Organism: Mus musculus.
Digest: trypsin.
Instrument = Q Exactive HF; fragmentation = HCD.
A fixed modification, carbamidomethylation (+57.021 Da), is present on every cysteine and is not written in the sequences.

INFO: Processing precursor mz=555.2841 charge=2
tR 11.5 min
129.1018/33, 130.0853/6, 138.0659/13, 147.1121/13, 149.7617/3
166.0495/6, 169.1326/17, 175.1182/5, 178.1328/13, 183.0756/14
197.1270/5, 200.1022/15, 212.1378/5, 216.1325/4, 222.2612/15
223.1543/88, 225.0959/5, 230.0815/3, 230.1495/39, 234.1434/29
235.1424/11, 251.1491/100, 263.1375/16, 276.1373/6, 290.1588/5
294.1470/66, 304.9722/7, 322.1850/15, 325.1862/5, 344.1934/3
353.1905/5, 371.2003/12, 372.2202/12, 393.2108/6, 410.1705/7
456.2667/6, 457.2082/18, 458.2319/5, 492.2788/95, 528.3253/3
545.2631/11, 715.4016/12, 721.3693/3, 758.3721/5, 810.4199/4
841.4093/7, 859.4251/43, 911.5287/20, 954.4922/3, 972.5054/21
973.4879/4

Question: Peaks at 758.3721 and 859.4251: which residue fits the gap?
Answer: A difference of 101.0530 is observed; it matches threonine (T), residue mass 101.0477.

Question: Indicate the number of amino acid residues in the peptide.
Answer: The peptide has 10 residues.

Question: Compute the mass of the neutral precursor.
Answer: 1108.554 Da, i.e. (m/z − 1.00728) × 2.

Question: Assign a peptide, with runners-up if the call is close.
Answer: HLTNVSSHSK 0.99

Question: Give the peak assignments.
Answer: {"y_1-H2O": 129.10, "y_1-NH3": 130.09, "y_1": 147.11, "y_2-H2O": 216.13, "a_2": 223.15, "int(SH)": 225.10, "y_2": 234.14, "b_2": 251.15, "y_3-H2O": 353.19, "y_3": 371.20, "y_4": 458.23, "y_5": 545.26, "b_7-H2O": 721.37, "y_7": 758.37, "y_8-H2O": 841.41, "y_8": 859.43, "y_9-H2O": 954.49, "y_9": 972.51}

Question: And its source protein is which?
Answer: Rho GTPase-activating protein 10 (Arhgap10, Q6Y5D8), residues 516 to 525.

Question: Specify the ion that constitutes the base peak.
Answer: At m/z 251.1491 the ion is b_2, which denotes the first 2 residues (HL), charge 1+.

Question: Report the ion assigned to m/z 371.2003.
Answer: The ion y_3 accounts for m/z 371.2003: the last 3 residues (HSK), charge 1+.